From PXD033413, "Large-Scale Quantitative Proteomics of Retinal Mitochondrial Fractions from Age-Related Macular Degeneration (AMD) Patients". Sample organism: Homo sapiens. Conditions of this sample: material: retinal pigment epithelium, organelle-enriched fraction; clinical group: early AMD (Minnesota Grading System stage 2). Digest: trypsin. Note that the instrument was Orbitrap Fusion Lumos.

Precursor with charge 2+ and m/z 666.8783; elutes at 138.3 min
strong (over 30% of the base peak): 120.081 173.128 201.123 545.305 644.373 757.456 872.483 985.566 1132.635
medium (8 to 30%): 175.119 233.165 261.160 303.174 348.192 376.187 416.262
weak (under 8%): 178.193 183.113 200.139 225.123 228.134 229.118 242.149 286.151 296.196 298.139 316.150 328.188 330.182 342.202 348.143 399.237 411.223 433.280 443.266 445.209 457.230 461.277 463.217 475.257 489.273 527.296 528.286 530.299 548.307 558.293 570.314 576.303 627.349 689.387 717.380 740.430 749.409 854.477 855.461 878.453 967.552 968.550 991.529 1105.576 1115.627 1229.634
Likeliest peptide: SLFLDLVELQR
How sure: confident
Chemical formula: C61H101N15O18
Share of listed intensity explained: 94%
Bonds covered: 9 of 10
Protein: Peroxisomal acyl-coenzyme A oxidase 3 (ACOX3, O15254)
Organism: Homo sapiens
Precursor neutral mass: 1331.742 Da
Peak annotations: imm F 120.081, a2 173.128, y1 175.119, b2-H2O 183.113, b2 201.123, internal LD 229.118, internal LF-CO 233.165, internal LQ 242.149, internal LF 261.160, y2-NH3 286.151, y2 303.174, internal DLV 328.188, b3-H2O 330.182, internal LDL 342.202, b3 348.192, internal FLD 376.187, y3-NH3 399.237, y3 416.262, a4 433.280, b4-H2O 443.266, internal DLVE 457.230, b4 461.277, internal LFLD 489.273, y4-H2O 527.296, y4 545.305, a5 548.307, b5-H2O 558.293, b5 576.303, y5-NH3 627.349, y5 644.373, b6 689.387, y6-NH3 740.430, y6 757.456, y7-H2O 854.477, y7-NH3 855.461, y7 872.483, y8-H2O 967.552, y8-NH3 968.550, y8 985.566, y9 1132.635